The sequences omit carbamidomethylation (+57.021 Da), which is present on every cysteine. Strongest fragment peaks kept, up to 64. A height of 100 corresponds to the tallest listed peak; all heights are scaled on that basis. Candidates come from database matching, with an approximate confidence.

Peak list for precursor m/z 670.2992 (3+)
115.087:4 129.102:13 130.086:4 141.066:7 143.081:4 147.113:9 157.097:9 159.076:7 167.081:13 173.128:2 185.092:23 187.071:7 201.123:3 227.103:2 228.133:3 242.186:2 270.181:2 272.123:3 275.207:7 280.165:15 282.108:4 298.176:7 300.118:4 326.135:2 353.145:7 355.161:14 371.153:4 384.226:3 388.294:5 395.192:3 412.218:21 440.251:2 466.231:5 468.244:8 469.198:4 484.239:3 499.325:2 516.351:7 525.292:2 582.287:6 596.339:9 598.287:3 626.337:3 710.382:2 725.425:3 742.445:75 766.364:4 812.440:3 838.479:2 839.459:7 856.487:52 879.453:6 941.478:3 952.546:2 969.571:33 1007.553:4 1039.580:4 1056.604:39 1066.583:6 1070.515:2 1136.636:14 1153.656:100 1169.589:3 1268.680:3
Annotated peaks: {"a2": 115.087, "b2": 143.081, "b3": 272.123}
First choice: AAELVTQNCEAYEAHM[Oxidation]R, 40%; else SPSGSQRPSVSDDTGCGWK as its M+1 isotope, 10%
Precursor neutral mass: 2007.876 Da

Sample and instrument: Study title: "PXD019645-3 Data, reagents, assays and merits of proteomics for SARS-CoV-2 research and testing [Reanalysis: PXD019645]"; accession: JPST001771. Experimental condition: material: cells. Digestion: trypsin. These spectra were measured on Orbitrap Fusion Lumos.